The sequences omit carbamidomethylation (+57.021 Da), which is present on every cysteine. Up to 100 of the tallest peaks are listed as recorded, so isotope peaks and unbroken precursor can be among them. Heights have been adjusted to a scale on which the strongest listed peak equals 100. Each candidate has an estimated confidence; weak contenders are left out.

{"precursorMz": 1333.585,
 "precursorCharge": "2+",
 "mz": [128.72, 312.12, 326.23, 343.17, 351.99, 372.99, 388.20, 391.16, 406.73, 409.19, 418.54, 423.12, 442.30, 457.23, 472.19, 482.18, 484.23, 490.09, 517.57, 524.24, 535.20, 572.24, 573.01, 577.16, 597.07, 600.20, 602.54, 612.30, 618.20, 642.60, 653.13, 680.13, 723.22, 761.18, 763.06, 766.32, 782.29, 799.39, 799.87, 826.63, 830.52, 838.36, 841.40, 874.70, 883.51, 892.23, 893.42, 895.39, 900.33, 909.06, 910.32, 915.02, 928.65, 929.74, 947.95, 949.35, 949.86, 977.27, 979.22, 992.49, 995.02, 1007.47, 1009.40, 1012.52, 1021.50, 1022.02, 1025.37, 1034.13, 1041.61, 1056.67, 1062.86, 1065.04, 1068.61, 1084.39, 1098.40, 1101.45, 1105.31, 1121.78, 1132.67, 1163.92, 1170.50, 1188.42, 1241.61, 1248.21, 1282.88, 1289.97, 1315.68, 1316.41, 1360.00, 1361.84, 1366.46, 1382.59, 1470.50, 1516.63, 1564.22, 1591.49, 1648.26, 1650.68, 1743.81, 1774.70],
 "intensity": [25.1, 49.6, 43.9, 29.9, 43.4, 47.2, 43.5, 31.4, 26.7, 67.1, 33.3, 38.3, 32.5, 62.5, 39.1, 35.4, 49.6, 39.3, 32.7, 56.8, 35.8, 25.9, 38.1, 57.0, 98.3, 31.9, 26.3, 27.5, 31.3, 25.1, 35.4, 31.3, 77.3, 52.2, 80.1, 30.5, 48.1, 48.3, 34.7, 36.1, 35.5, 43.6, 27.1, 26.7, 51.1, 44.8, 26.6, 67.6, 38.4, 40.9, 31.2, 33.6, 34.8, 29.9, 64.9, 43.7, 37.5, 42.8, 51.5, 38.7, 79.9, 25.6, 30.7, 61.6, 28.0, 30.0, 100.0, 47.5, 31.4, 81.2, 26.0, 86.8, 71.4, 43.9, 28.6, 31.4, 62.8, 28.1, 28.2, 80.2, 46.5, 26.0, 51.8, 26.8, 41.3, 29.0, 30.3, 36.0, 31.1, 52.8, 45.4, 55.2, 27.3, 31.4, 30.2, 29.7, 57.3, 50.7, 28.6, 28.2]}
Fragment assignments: 895.39 y7, 409.19 y3, 524.24 y4, 782.29 y6, 653.13 y5, 1315.68 y10, 1743.81 a14, 1007.47 y8-NH3 or b16(2+)
Assignment: IYDEENEEEVTKYELEEDFSR (fairly confident, 90%)
Modified residues: none; Protein: Stress protein (Tery_5062, Q10UV8); Residues: 132-152; Taxon: Trichodesmium erythraeum

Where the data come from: This sample is of Trichodesmium erythraeum IMS101 origin. Experimental condition: strain: IMS101. Digestion of the proteins employed trypsin. Spectrometer: Orbitrap Fusion. Fragment m/z values are accurate only to about 0.5.